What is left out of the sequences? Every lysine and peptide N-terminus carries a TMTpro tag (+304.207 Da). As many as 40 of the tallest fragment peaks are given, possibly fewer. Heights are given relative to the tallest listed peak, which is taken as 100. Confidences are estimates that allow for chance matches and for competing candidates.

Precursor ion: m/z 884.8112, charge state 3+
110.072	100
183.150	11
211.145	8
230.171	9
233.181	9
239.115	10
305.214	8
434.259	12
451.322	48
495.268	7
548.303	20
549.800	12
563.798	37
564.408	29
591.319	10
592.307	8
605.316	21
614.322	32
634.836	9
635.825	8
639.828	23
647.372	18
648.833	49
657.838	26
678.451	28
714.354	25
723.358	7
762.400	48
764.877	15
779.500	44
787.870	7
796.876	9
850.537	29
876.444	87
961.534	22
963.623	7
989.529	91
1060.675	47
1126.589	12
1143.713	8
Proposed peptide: ENVDNLHTSMM(ox)PLATNLK, fairly confident; alternatively ENVDNLHTSM(ox)MPLATNLK, doubtful
These differ only in where the modification sits.
PTMs: oxidation on M11
Molecular formula: C101[13C]14H192N26[15N]4O36S2
Monoisotopic mass: 2651.3908 Da
Mass error: +7.9 ppm
Backbone bonds with an ion: 17 of 17
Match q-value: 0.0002
Protein match: Apolipoprotein A-IV (Apoa4, P06728)
Organism: Mus musculus
Residues whose order the peaks leave open: none
Fragment ions (first sequence): y1+ = 451.322, y2+ = 564.408, y3+ = 678.451, y4+ = 779.500, y5+ = 850.537, y6+ = 963.623, y7+ = 1060.675, b1+ = 434.259, b2+ = 548.303, b3+ = 647.372, b4+ = 762.400, b5+ = 876.444, b6+ = 989.529, b7+ = 1126.589, b7++ = 563.798, b8++ = 614.322, b9++ = 657.838, b10++ = 723.358, b11++ = 796.876, y8-CH4SO+ = 1143.713, b8-H2O++ = 605.316, b9-H2O++ = 648.833, b10-H2O++ = 714.354, b11-H2O++ = 787.870, a6+ = 961.534, internal PL-CO = 183.150, internal PL = 211.145, internal HT = 239.115, imm H = 110.072, intact tag = 305.214

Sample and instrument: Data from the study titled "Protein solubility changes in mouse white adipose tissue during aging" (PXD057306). The origin of the sample is Mus musculus. Experimental condition: run type: fraction series; material: white adipose tissue; fraction: basic pH reverse phase fraction 34. Protease: trypsin. Instrument: Q Exactive HF (fragmentation by HCD).